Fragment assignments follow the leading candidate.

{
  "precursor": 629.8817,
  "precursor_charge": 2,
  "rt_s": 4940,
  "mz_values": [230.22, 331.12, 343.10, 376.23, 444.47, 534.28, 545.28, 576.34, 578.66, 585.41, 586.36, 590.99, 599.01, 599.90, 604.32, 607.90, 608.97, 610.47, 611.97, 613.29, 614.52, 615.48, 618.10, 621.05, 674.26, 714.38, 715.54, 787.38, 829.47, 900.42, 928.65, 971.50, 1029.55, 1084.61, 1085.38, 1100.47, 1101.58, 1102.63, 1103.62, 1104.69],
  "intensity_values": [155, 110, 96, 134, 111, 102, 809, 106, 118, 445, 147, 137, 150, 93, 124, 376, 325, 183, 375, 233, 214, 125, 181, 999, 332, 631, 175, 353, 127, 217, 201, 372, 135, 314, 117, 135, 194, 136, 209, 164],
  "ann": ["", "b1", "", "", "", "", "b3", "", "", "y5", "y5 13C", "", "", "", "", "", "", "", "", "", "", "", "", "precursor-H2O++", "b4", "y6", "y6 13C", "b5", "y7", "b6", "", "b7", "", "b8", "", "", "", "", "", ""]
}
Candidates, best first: {"[TMT6plex]-TVDELLAIR": "firm, 99%"}
Molecular formula: C53[13C]4H100N13[15N]O17
Theoretical neutral mass: 1257.7495 Da
Mass error: -0.6 ppm
Explained intensity: 52%
Cleavages seen: 8 of 8
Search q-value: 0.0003
Species: Homo sapiens
Neutral mass: 1257.749 Da
Specificity: one end was not made by the enzyme
Stretches of unproven order: none

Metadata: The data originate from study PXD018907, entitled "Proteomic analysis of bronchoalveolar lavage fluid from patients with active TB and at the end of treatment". Sample origin: Homo sapiens. Conditions of this sample: material: bronchoalveolar lavage fluid supernatant; mixed groups: active TB pretreatment and end of treatment in one TMT set; extract: albumin and IgG depleted, C18 StageTip fractionated peptides; fraction: fraction 4. Enzyme used for proteolysis: trypsin. The peptide ions were fragmented by CID; the mass spectrometer was Orbitrap Fusion Lumos. Fragments were measured at unit resolution, so match them within 0.5 m/z.